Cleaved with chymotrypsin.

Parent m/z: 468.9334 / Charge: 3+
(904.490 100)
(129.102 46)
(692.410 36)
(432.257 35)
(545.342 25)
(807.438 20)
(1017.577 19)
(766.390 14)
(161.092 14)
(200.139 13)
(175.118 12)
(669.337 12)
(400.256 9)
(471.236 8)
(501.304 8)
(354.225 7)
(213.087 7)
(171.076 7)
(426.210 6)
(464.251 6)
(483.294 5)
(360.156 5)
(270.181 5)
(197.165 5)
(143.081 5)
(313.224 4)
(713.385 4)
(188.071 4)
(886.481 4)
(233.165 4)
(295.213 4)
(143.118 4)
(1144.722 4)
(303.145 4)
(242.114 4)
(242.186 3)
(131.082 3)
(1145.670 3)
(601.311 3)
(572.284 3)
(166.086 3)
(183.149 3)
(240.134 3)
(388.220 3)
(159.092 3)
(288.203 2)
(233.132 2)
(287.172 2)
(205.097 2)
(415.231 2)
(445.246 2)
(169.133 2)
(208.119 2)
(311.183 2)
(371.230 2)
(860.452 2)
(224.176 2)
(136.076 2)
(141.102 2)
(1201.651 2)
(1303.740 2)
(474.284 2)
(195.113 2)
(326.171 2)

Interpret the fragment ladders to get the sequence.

The 3+ precursor at m/z 468.9334 corresponds to a neutral mass of 1403.778 Da.

y series, read from the C-terminus, beginning at water plus a proton (19.018):
y1 175.118: +156.100 = R
y3 432.257: +257.139 = a gap that may be E + K, or R + T (this step gives no order)
y4 545.342: +113.085 = L/I
y5 692.410: +147.068 = F
y6 807.438: +115.028 = D
y7 904.490: +97.052 = P
y8 1017.577: +113.087 = L/I
y9 1145.670: +128.093 = K
y11 1303.740: +158.070 = a gap that may be A + S, or G + T (this step gives no order)
Between the last y ion and the whole peptide (MH+): 101.05 = T

The b series goes from the N-terminus, and its starting value is a proton (1.007):
b? 388.220: +387.213 = residues left unassigned
b? 501.304: +113.084 = L/I
b? 713.385: +212.081 = a gap that may be D + P (this step gives no order)
b? 860.452: +147.067 = F

These singly charged ions give only part of the sequence: T{158.070}KLPDFL{257.139}R. Read L as L or I.

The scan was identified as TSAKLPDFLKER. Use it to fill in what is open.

- SA: calculated 158.069, observed 158.070
- KE: calculated 257.138, observed 257.139
The peptide's calculated mass is 1403.777 Da.

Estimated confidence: very strong
Peak assignments: 175.118 y_1, 432.257 y_3, 545.342 y_4, 692.410 y_5, 807.438 y_6, 904.490 y_7, 1017.577 y_8, 1145.670 y_9, 1303.740 y_11, 388.220 b_4, 501.304 b_5, 713.385 b_7, 860.452 b_8, 415.231 y_3-NH3, 208.119 y_3-NH3++, 886.481 y_7-H2O, 171.076 b_2-H2O, 242.114 b_3-H2O, 483.294 b_5-H2O, 161.092 a_2, 200.139 internal-AK, 213.087 internal-PD, 242.186 internal-KL, 287.172 internal-SAK, 313.224 internal-AKL, 326.171 internal-LPD, 360.156 internal-PDF, 371.230 internal-LKE, 400.256 internal-SAKL